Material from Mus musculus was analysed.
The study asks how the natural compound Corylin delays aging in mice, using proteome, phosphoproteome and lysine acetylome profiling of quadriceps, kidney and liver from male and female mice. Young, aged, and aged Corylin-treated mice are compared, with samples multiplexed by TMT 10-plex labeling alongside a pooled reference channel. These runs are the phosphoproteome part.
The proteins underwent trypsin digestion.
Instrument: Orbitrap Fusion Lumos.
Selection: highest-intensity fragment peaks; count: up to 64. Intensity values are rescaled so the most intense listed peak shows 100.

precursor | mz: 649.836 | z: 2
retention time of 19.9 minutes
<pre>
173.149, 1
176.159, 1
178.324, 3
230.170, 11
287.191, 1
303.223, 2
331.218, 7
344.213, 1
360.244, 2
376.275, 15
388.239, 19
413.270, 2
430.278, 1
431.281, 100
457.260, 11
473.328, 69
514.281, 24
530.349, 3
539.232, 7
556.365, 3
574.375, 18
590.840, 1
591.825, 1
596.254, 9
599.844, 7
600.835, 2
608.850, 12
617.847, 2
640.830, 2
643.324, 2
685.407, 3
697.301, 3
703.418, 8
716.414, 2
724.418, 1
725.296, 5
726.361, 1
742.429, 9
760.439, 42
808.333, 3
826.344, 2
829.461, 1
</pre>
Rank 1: [TMT6plex]-TGC[Trioxidation]GETPK[TMT6plex] 90%
Mods: a TMT 6/10/11-plex tag on the N-terminus, trioxidation on C3 and a TMT 6/10/11-plex tag on K8
Monoisotopic mass: 1297.6590 Da
Share of listed intensity explained: 57%
Cleavages seen: 7 of 7
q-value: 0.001
Measured neutral mass: 1297.657 Da
Order not shown by the fragments: none
Peaks accounted for: 230.17 -> tag ion; 303.22 -> a1; 331.22 -> b1; 360.24 -> a2; 376.28 -> y1; 388.24 -> b2; 473.33 -> y2; 539.23 -> b3; 556.37 -> y3-H2O; 574.38 -> y3; 596.25 -> b4; 640.83 -> parent-H2O++; 685.41 -> y4-H2O; 697.30 -> a5; 703.42 -> y4; 725.30 -> b5; 742.43 -> y5-H2O; 760.44 -> y5; 808.33 -> b6-H2O; 826.34 -> b6